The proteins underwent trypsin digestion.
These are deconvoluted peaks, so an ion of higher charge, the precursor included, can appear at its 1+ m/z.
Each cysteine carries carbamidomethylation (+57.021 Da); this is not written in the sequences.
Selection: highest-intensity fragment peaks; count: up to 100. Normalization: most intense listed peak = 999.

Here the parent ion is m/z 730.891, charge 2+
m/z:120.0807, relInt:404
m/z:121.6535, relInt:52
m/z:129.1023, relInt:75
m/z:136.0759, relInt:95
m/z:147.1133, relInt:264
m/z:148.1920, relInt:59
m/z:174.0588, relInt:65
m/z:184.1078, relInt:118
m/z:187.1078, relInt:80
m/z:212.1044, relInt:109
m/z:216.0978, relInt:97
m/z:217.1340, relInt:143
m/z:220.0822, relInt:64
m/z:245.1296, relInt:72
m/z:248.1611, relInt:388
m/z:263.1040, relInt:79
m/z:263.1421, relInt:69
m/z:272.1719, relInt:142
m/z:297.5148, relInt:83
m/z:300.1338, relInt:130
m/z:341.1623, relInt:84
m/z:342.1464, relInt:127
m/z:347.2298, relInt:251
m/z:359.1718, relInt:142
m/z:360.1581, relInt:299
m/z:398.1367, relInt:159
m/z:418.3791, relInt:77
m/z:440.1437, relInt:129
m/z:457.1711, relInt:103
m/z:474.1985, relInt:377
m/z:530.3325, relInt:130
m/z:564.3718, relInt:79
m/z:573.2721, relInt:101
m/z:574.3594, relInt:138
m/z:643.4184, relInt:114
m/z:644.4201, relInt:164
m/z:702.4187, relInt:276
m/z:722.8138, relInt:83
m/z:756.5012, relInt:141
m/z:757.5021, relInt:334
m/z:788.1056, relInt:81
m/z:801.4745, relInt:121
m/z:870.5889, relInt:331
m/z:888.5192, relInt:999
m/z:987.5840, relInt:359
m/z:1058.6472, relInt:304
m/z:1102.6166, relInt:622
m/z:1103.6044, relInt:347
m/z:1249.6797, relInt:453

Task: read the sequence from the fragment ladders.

The precursor at m/z 730.891 with charge 2+ has a neutral mass of 1459.767 Da.

y ladder (C-terminus first), start = water + proton (19.018):
y1 147.1133: +128.0955 = K
y2 248.1611: +101.0478 = T
y3 347.2298: +99.0687 = V
y5 574.3594: +227.1296 = a gap that could be A + R, or L/I + N, or Q + V
y6 702.4187: +128.0593 = Q
y7 801.4745: +99.0558 = V
y8 888.5192: +87.0447 = S
y9 987.5840: +99.0648 = V
y10 1102.6166: +115.0326 = D
y11 1249.6797: +147.0631 = F
Delta mass, final y ion to intact peptide (MH+): 211.10 = a gap that could be N + P

b ladder, starting at 1.007 for a proton, read from the N-terminus:
b2 212.1044: +211.0971 = a gap that could be N + P
b3 359.1718: +147.0674 = F
b4 474.1985: +115.0267 = D
b5 573.2721: +99.0736 = V

From these steps alone: {211.0971}FDVSVQ{227.1296}VTK.

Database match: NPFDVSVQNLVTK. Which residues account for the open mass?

- NP: calculated 211.096, observed 211.0971
- NL: calculated 227.127, observed 227.1296
The whole peptide comes to 1459.767 Da, against 1459.767 measured.

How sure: 0.99
Fragment assignments:
- 888.5192: y8
- 1102.6166: y10
- 1249.6797: y11
- 120.0807: immonium F
- 248.1611: y2
- 474.1985: b4
- 987.5840: y9
- 360.1581: int PFD
- 702.4187: y6
- 147.1133: y1
- 347.2298: y3
- 217.1340: int PF-28
- 359.1718: b3
- 574.3594: y5
- 342.1464: b3-17
- 801.4745: y7
- 184.1078: a2
- 212.1044: b2
- 457.1711: b4-17
- 573.2721: b5
- 341.1623: b3-18
- 187.1078: int VS
- 263.1040: int FD
- 129.1023: y1-18
- 245.1296: int PF